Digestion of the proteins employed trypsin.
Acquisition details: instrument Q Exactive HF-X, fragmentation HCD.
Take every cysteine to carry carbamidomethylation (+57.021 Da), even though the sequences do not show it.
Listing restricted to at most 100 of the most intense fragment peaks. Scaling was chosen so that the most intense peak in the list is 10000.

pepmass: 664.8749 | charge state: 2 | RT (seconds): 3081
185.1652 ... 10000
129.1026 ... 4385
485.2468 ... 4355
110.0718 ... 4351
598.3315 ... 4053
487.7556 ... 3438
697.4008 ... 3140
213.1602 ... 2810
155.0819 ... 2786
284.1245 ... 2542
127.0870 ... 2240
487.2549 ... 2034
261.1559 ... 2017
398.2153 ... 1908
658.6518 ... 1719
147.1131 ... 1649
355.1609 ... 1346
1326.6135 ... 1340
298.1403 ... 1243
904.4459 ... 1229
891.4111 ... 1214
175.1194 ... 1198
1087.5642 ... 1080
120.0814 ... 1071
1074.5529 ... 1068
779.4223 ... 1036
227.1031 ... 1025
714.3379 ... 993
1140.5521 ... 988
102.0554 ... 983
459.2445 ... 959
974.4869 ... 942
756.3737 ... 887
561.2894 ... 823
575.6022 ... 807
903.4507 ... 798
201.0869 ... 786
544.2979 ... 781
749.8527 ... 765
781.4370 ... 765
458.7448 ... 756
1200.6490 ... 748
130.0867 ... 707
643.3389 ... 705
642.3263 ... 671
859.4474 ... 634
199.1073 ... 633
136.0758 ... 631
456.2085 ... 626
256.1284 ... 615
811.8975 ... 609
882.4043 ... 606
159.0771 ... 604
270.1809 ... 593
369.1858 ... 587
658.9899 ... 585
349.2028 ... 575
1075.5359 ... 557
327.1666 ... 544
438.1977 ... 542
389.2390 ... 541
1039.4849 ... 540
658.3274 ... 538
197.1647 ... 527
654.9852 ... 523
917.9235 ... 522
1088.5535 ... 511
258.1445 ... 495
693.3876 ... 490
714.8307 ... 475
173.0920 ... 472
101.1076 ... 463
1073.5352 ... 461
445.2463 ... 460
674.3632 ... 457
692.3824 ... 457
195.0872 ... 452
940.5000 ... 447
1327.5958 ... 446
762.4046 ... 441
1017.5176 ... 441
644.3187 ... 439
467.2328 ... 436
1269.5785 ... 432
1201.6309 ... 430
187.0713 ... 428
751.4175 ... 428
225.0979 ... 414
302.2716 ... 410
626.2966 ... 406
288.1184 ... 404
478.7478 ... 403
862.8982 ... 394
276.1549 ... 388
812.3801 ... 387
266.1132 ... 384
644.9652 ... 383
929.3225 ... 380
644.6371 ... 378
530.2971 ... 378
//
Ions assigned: 147.1131: y1, 276.1549: y2, 389.2390: y3, 561.2894: y5, 674.3632: y6, 859.4474: y8, 974.4869: y9, 1087.5642: y10, 1200.6490: y11, 940.5000: b9, 129.1026: y1-H2O, 130.0867: y1-NH3, 258.1445: y2-H2O, 101.1076: a1, 102.0554: immonium E
Match: KLIDNAIGDLEK (0.90)
Mods: none
Elemental formula: C58H101N15O20
Calculated mass: 1327.7347 Da
Intensity explained: 14%
Bond coverage: 9 of 11
Measured neutral mass: 1327.735 Da
Residues the ladder does not order: N5-A6, G8-D9